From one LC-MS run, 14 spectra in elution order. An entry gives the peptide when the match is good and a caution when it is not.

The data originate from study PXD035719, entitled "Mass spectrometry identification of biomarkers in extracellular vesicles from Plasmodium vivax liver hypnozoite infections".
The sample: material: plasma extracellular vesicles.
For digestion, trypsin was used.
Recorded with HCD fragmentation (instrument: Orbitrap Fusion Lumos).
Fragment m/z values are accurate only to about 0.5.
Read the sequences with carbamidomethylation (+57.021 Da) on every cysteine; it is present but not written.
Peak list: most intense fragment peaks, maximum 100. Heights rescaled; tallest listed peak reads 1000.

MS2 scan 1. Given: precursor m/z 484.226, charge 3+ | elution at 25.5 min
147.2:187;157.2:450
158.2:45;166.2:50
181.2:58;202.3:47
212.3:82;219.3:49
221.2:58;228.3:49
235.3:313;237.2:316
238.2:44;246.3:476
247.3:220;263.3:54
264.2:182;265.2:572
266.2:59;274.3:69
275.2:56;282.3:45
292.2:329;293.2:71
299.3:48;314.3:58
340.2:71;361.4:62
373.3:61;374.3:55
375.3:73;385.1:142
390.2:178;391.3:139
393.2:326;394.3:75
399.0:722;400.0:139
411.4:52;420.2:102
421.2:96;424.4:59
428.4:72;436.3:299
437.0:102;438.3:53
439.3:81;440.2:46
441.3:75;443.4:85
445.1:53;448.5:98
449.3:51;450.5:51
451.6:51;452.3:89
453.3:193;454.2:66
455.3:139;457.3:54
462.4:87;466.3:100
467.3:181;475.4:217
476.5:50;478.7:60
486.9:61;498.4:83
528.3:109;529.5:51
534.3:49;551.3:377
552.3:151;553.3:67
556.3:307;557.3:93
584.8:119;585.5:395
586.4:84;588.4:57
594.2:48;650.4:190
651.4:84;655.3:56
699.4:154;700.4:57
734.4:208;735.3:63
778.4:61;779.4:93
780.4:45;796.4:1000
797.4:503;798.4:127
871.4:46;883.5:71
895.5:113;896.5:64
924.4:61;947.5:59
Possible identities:
  TM(diox)QYVPNSHDVK (confidence 0.90)
Interpreted peaks: 796.4 y7 | 399.0 y7++ | 265.2 b2 | 797.4 y7 13C | 246.3 y2 | 585.5 y5 | 393.2 b3 | 237.2 a2 | 556.3 b4 | 734.4 b6-H2O | 147.2 y1 | 699.4 y6 | 895.5 y8 | 528.3 a4 | 448.5 y8++ | 557.3 b4 13C | 779.4 y7-NH3 | 586.4 y5 13C | 498.4 y4 | 439.3 y8-H2O++ | 394.3 b3 13C | 896.5 y8 13C | 361.4 y3 | 700.4 y6 13C | 655.3 b5 | 780.4 y7-NH3 13C

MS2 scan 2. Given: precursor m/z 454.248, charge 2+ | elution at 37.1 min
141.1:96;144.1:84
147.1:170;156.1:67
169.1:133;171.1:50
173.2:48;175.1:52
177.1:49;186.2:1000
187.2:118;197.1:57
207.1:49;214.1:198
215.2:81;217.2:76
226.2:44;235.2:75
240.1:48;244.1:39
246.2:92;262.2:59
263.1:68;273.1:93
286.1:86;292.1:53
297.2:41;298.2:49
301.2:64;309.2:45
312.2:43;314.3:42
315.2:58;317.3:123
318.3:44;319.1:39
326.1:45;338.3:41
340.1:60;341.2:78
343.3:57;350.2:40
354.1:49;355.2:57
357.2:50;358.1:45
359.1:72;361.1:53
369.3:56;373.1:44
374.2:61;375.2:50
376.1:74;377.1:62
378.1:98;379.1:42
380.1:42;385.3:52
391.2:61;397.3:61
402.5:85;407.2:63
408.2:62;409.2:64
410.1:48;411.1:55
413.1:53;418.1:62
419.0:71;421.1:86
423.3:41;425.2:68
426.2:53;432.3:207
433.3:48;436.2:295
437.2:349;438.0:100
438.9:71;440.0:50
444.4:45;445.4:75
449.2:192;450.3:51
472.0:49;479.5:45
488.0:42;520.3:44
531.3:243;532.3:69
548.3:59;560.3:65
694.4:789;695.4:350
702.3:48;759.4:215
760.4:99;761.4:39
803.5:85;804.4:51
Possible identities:
  NVYVDAVK (confidence 0.99)
Interpreted peaks: 186.2 a2 | 694.4 y6 | 695.4 y6 13C | 531.3 y5 | 432.3 y4 | 214.1 b2 | 147.1 y1 | 317.3 y3 | 246.2 y2 | 532.3 y5 13C | 197.1 b2-NH3 | 433.3 y4 13C

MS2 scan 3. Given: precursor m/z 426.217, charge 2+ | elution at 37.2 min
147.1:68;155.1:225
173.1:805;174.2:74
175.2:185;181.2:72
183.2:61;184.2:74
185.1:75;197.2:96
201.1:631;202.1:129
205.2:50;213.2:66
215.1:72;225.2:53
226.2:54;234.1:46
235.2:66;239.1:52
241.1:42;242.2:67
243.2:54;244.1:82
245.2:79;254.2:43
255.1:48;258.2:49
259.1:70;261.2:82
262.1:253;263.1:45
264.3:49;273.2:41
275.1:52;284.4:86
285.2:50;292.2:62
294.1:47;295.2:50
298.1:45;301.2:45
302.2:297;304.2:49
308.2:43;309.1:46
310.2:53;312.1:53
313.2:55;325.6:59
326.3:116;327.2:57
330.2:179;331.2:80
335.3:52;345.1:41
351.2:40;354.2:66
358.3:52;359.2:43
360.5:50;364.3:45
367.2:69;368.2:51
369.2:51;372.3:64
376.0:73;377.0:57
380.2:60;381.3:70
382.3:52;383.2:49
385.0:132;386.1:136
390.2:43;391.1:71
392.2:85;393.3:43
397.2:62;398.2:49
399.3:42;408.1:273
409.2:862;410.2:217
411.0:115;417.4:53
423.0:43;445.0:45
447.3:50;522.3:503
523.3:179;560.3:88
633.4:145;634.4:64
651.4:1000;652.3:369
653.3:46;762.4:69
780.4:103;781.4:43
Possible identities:
  AEEIFSR (confidence 0.99)
Interpreted peaks: 651.4 y5 | 409.2 y3 | 173.1 a2 | 201.1 b2 | 522.3 y4 | 652.3 y5 13C | 302.2 a3 | 262.1 y2 | 410.2 y3 13C | 175.2 y1 | 523.3 y4 13C | 330.2 b3 | 633.4 y5-H2O | 326.3 y5++ | 780.4 y6 | 392.2 y3-NH3 | 244.1 y2-H2O | 762.4 y6-H2O | 183.2 b2-H2O | 312.1 b3-H2O | 781.4 y6 13C

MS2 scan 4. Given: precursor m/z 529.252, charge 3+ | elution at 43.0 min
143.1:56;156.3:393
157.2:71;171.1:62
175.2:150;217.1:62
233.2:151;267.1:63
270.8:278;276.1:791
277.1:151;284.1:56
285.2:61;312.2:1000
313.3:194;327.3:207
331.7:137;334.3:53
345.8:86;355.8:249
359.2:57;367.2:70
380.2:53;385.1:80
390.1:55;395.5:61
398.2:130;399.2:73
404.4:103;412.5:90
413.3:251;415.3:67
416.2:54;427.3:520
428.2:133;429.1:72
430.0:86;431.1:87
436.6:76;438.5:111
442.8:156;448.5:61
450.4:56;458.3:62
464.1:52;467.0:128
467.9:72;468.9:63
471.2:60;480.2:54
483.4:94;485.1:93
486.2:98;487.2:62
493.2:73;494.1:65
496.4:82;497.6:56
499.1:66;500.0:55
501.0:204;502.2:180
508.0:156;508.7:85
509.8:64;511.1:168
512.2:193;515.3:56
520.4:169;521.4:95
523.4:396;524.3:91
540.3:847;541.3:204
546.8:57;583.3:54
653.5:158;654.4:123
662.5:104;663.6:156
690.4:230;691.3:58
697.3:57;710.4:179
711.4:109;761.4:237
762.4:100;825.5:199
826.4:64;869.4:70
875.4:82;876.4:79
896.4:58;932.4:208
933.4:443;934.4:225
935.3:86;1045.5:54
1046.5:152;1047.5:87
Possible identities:
  M(ox)LHEYAN(deam)GLLDHR (confidence 0.95)
Interpreted peaks: 312.2 y2 | 540.3 y4 | 276.1 y7+++ | 427.3 y3 | 933.4 b8 | 523.4 p-H2O+++ | 270.8 y4++ | 413.3 y7++ | 355.8 y6++ | 761.4 b6 | 690.4 b5 | 934.4 b8 13C | 327.3 y5++ | 541.3 y4 13C | 825.5 y7 | 710.4 y6 | 653.5 y5 | 663.6 y11++ | 1046.5 b9 | 233.2 a2 | 175.2 y1 | 428.2 y3 13C | 398.2 b3 | 711.4 y6 13C | 762.4 b6 13C | 1047.5 b9 13C | 345.8 b5++ | 826.4 y7 13C | 691.3 b5 13C | 380.2 b3-H2O

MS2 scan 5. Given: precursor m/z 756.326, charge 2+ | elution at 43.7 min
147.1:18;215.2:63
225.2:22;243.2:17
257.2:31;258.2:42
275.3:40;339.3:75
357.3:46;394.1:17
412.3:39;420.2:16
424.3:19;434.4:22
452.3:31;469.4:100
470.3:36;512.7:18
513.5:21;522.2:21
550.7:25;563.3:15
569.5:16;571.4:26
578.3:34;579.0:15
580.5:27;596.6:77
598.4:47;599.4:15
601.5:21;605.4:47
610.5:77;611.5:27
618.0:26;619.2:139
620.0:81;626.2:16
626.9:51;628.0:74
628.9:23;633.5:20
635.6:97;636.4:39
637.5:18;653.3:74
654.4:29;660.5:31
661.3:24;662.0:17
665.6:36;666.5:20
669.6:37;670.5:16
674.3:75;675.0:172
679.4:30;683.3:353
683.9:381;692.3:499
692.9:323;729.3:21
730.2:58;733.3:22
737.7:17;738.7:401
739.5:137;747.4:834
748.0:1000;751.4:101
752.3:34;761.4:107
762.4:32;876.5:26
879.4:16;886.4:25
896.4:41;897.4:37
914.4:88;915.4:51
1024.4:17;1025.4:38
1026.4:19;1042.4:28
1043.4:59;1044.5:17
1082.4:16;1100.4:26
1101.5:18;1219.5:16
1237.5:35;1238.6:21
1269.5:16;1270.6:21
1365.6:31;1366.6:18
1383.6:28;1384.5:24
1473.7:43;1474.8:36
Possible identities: unidentified

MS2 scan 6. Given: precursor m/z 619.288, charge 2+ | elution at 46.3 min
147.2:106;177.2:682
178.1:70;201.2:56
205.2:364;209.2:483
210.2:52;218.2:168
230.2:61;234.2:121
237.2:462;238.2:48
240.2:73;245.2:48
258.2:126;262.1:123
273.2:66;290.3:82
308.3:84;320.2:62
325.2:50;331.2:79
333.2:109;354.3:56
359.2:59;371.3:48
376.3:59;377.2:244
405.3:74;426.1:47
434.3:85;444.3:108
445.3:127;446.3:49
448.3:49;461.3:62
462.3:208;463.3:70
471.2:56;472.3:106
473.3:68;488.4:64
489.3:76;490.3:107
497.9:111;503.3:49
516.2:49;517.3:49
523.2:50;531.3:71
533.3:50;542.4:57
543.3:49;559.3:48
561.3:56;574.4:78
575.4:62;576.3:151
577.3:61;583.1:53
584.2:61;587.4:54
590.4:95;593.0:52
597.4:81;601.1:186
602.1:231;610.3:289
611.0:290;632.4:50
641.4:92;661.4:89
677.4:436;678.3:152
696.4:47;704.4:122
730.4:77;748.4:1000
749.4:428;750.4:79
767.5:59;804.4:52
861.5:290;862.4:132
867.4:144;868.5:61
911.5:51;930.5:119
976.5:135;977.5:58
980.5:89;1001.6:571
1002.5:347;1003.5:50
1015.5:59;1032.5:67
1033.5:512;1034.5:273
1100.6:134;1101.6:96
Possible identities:
  GFGN(deam)IATNEDAK (confidence 0.95)
Interpreted peaks: 748.4 y7 | 177.2 a2 | 1033.5 y10 | 677.4 y6 | 749.4 y7 13C | 205.2 b2 | 861.5 y8 | 610.3 p-H2O++ | 1034.5 y10 13C | 377.2 b4 | 462.3 y4 | 218.2 y2 | 678.3 y6 13C | 576.3 y5 | 976.5 y9 | 862.4 y8 13C | 445.3 y4-NH3 | 262.1 b3 | 234.2 a3 | 333.2 y3 | 444.3 y4-H2O | 490.3 b5 | 147.2 y1 | 472.3 b5-H2O | 730.4 y7-H2O | 463.3 y4 13C | 577.3 y5 13C | 1015.5 y10-H2O | 359.2 b4-H2O | 977.5 y9 13C | 201.2 y2-NH3 | 561.3 b6 | 533.3 a6 | 446.3 y4-NH3 13C | 559.3 y5-NH3

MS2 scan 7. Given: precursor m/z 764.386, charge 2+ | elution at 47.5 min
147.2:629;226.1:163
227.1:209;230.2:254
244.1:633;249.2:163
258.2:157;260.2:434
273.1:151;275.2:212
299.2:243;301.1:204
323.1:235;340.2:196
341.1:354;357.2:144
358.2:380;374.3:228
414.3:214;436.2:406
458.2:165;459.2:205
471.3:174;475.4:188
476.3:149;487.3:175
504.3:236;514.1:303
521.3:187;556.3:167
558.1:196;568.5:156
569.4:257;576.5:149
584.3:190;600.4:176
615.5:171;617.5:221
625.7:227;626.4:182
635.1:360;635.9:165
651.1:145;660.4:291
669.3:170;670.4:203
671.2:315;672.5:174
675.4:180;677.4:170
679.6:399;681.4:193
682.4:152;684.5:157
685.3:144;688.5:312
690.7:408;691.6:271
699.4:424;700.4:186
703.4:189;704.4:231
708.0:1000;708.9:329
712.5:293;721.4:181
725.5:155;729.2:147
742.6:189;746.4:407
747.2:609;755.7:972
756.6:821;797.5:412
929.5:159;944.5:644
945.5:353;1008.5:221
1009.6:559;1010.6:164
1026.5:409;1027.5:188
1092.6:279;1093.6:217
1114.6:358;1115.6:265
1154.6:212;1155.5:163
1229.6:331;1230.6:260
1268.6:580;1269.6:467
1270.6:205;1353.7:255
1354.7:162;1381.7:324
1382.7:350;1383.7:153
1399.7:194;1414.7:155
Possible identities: none found

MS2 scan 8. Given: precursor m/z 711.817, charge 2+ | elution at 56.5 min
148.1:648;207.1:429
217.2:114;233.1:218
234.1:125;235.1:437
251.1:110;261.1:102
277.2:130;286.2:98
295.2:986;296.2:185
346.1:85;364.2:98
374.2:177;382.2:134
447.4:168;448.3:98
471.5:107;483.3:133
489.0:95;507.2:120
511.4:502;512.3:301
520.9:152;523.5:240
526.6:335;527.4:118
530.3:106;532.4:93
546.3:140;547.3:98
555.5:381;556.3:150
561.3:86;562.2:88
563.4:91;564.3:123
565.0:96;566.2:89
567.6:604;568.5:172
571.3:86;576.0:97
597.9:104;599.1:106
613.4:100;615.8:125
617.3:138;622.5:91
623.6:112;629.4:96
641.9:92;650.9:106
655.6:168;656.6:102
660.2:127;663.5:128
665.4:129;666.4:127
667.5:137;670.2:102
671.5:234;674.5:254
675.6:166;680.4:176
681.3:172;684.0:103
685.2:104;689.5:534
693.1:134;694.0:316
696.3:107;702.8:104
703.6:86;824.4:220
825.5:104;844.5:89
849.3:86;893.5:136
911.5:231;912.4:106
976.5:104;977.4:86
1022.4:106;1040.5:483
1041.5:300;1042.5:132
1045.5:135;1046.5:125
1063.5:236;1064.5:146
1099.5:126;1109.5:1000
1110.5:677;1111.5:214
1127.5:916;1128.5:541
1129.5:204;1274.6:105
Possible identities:
  M(ox)LIHPTDSESFE selected as M+1 (confidence 0.95)
Interpreted peaks: 1109.5 b10-H2O | 295.2 y2 | 1127.5 b10 | 1110.5 b10-H2O 13C | 148.1 y1 | 1128.5 b10 13C | 511.4 b4 | 1040.5 b9 | 1041.5 b9 13C | 911.5 b8 or y8 | 824.4 b7 | 233.1 a2 | 374.2 b3 | 893.5 b8-H2O | 382.2 y3 | 483.3 a4 | 277.2 y2-H2O | 1274.6 y11 or b11 | 825.5 b7 13C | 261.1 b2 | 364.2 y3-H2O

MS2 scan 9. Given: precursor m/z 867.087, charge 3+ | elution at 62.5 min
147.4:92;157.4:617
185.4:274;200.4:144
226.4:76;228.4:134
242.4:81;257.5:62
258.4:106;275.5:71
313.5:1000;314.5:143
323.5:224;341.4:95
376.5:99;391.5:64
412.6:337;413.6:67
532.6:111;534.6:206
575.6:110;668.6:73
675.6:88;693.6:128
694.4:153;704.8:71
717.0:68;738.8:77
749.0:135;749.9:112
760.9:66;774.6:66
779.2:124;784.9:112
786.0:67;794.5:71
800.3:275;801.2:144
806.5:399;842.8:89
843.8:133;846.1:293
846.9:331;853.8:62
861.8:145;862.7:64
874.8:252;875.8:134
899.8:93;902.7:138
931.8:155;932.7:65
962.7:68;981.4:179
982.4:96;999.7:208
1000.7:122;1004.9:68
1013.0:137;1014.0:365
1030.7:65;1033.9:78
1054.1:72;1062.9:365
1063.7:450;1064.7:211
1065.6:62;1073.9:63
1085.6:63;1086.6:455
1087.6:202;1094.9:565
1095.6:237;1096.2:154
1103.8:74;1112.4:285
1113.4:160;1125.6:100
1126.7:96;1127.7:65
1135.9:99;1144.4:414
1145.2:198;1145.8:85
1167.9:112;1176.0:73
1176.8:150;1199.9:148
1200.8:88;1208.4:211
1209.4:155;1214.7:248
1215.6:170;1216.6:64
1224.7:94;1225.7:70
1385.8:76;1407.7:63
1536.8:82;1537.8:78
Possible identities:
  AIQVYYNPDQPPKPGM(ox)IDSATQK and a sodium ion in place of a proton (+21.982 Da), position not fixed by the fragments (confidence 0.65)
  AIQVYYNPDQPPKP(ox)GMIDSATQK with a sodium ion in place of a proton (+21.982 Da) (unlocalised) (confidence 0.25)
Localization is not certain.
Interpreted peaks (top candidate): 313.5 b3 | 157.4 a2 | 1094.9 y19++ | 1086.6 b9 | 1063.7 y10 | 1144.4 y20++ | 412.6 b4 | 846.1 b15++ | 185.4 b2 | 874.8 y16++ | 1214.7 b10 | 1208.4 y21++ | 1064.7 y10 13C | 534.6 y5 | 1087.6 b9 13C | 1215.6 b10 13C | 931.8 y17++ or b8-H2O | 1013.0 y18++ | 843.8 y22+++ | 693.6 y13++ | 532.6 y10++ | 575.6 b5 | 258.4 y2-NH3 | 376.5 y3 | 147.4 y1 | 1033.9 b18++ | 738.8 b6 | 1385.8 y13 | 1103.8 b20-H2O++ | 275.5 y2 | 413.6 b4 13C | 257.5 y2-H2O

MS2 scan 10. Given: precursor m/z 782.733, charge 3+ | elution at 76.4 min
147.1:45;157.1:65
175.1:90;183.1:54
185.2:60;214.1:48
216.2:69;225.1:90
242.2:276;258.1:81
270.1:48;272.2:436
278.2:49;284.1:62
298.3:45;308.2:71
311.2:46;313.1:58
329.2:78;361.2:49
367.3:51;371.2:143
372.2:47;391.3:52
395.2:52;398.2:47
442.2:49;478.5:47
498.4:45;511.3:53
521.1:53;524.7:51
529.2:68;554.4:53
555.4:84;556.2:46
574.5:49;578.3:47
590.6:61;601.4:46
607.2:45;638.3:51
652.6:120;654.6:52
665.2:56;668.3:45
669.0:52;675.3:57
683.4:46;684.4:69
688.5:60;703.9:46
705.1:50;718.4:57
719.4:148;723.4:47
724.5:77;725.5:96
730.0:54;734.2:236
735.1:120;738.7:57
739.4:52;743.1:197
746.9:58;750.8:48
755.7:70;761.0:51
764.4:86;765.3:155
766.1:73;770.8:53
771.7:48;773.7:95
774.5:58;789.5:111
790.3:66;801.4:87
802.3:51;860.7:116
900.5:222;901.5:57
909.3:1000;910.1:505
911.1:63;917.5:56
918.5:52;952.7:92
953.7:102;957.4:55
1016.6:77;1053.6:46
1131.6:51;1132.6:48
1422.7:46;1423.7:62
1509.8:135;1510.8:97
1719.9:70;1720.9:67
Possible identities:
  IQEASPPISGSFDVQAYGHTLK selected as M+1 (confidence 0.99)
Interpreted peaks: 909.3 y17++ | 242.2 b2 | 371.2 b3 | 1509.8 y14 | 860.7 y16++ | 789.5 y7 | 1510.8 y14 13C | 952.7 y18++ | 225.1 b2-NH3 | 555.4 y5 | 1016.6 y9 | 1719.9 y16 | 529.2 b5 | 1720.9 y16 13C | 790.3 y7 13C | 718.4 y6 | 917.5 y8 | 511.3 b5-H2O | 1131.6 y10 | 361.2 y3 | 214.1 a2 | 723.4 b7 | 372.2 b3 13C | 1422.7 y13 | 683.4 y12++ | 147.1 y1 | 498.4 y4

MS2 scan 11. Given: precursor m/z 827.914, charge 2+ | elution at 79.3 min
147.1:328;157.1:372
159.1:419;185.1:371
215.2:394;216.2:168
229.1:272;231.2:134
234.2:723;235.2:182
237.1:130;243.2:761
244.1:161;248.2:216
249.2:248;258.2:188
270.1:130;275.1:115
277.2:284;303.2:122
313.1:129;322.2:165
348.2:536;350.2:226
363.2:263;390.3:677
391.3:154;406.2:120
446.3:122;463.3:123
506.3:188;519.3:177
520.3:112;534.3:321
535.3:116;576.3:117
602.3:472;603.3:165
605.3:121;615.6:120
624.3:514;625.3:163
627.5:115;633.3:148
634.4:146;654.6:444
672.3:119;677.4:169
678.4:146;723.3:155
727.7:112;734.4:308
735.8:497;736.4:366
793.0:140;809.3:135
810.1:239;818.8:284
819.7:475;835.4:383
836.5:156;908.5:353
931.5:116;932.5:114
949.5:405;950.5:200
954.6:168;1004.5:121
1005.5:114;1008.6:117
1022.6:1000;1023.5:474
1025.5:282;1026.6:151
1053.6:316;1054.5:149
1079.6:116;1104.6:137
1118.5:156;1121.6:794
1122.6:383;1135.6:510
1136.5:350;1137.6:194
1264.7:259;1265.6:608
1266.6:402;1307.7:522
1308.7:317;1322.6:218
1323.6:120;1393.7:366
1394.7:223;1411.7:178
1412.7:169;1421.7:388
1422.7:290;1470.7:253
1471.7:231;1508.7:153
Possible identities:
  ALYWVNGQVPDGVSK plus a sodium ion in place of a proton (+21.982 Da), site not determined (confidence 0.90)
Interpreted peaks: 1022.6 y10 | 1121.6 y11 | 234.2 y2 | 390.3 y4 | 1265.6 b11 | 348.2 b3 | 1307.7 y12 | 624.3 y6 | 735.8 y13++ | 1023.5 y10 13C | 654.6 y12++ | 159.1 immonium W | 1266.6 b11 13C | 1421.7 b13 | 1122.6 y11 13C | 157.1 a2 | 185.1 b2 | 908.5 y9 | 147.1 y1 | 534.3 b4 | 1308.7 y12 13C | 1422.7 b13 13C | 818.8 p-H2O++ | 1470.7 y13 | 1471.7 y13 13C | 1322.6 b12 | 506.3 a4 | 625.3 y6 13C | 723.3 y7 | 391.3 y4 13C | 1508.7 b14 | 633.3 b5 | 1104.6 y11-NH3 | 1004.5 y10-H2O | 605.3 a5 | 1323.6 b12 13C | 535.3 b4 13C

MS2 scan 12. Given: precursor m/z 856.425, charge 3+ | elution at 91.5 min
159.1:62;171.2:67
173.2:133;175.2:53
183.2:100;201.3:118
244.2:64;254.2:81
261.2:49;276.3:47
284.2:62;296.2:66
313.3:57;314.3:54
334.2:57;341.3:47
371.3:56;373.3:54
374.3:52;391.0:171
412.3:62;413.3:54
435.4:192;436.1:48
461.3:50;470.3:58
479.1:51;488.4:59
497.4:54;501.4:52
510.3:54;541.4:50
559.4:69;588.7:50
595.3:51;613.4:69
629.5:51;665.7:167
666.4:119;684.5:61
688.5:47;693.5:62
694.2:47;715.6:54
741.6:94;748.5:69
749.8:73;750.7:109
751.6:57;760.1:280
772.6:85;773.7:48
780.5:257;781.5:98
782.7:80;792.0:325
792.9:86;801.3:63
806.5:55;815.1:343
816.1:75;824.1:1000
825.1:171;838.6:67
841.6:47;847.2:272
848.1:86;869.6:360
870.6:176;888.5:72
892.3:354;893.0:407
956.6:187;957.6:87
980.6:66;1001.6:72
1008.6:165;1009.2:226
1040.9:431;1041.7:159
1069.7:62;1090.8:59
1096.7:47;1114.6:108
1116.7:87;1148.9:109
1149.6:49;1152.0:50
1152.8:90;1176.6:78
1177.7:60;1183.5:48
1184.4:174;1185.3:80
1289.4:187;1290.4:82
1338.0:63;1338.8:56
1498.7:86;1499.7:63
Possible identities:
  VTASEPLETM(ox)GSEGALSPGGVASLLR plus a sodium ion in place of a proton (+21.982 Da), site not determined (confidence 0.30)
  VTASEP(ox)LETMGSEGALSPGGVASLLR plus a sodium ion in place of a proton (+21.982 Da), site not determined (confidence 0.10)
  anything else (confidence 0.60)
Localization is not certain.
Interpreted peaks (top candidate): 1040.9 y21++ or b22++ | 869.6 y9 | 435.4 y9++ | 956.6 y10 | 870.6 y9 13C | 1184.4 y24++ | 173.2 a2 | 201.3 b2 | 1148.9 y23++ | 183.2 b2-H2O | 957.6 y10 13C | 1498.7 b15 | 772.6 y8 | 254.2 b3-H2O | 559.4 y5 | 244.2 a3 | 1499.7 b15 13C | 1069.7 y11 | 806.5 b16++ | 715.6 y7 | 175.2 y1 | 541.4 y5-H2O | 773.7 y8 13C | 341.3 b4-H2O

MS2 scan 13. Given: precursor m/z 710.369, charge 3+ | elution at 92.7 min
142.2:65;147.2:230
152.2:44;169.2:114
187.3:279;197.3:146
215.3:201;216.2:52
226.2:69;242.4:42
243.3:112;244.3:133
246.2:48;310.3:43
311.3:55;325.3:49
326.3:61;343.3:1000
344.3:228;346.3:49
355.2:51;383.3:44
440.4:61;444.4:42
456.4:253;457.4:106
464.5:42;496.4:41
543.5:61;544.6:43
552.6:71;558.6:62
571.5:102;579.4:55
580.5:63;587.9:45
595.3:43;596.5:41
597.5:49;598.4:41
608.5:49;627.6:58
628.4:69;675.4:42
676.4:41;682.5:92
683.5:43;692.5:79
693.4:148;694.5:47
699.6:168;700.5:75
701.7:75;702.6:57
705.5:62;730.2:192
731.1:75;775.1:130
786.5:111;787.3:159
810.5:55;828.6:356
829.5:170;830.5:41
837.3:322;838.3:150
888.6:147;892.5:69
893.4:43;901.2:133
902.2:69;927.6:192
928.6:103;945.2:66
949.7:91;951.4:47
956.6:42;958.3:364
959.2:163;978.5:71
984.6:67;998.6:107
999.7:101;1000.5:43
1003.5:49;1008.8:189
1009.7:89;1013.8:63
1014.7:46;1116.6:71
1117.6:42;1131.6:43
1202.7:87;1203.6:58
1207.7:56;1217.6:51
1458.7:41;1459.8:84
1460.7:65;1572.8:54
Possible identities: unidentified

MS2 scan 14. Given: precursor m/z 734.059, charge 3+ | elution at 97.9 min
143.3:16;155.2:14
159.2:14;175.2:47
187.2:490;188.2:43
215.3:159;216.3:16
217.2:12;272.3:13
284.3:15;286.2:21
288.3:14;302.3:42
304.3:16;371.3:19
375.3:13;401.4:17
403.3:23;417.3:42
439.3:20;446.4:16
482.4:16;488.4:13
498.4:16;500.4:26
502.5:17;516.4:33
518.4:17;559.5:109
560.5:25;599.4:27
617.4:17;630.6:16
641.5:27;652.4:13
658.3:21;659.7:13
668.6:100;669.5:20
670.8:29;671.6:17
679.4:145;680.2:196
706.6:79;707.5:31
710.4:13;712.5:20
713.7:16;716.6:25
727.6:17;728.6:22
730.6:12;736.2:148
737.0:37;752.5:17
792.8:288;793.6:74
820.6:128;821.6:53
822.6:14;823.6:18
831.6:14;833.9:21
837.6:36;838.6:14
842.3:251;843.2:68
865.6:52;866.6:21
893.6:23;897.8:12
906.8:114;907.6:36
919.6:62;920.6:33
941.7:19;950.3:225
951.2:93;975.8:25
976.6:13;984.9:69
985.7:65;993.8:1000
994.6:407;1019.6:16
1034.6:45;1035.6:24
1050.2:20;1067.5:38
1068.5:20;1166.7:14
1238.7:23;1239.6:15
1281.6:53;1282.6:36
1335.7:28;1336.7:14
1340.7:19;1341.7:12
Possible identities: no peptide assigned